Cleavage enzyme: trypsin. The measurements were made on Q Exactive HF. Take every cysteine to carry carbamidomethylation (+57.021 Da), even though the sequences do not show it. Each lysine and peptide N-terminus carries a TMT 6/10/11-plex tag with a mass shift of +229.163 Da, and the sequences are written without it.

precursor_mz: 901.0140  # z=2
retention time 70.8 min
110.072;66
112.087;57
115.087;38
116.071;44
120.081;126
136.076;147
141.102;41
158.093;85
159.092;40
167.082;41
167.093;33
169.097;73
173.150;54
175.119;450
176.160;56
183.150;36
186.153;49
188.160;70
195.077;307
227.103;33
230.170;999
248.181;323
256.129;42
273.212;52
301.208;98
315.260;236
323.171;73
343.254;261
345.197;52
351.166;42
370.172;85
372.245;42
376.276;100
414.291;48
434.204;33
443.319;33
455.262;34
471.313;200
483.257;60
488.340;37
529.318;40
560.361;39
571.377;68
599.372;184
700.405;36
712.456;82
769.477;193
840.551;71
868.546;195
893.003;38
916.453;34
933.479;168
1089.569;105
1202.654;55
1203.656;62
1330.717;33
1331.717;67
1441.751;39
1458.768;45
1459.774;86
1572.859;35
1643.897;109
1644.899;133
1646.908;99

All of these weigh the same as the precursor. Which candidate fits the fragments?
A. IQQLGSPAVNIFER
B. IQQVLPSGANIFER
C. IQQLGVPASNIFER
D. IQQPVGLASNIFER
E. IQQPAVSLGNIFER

C, IQQLGVPASNIFER.

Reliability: 0.99
Peak assignments: {"y1": 175.119, "y8": 933.479, "y10": 1089.569, "y11": 1202.654, "y12": 1330.717, "y13": 1458.768, "b1": 343.254, "b2": 471.313, "b3": 599.372, "b4": 712.456, "b5": 769.477, "b6": 868.546, "y1-NH3": 158.093, "y3-NH3": 434.204, "y8-NH3": 916.453, "y13-NH3": 1441.751, "a1": 315.260, "a2": 443.319, "a3": 571.377, "a6": 840.551, "int(PAS)": 256.129, "int(PASN)": 370.172, "int(PASNI)": 483.257, "imm R-NH3": 112.087, "imm F": 120.081, "whole tag": 230.170, "y11 iso1": 1203.656}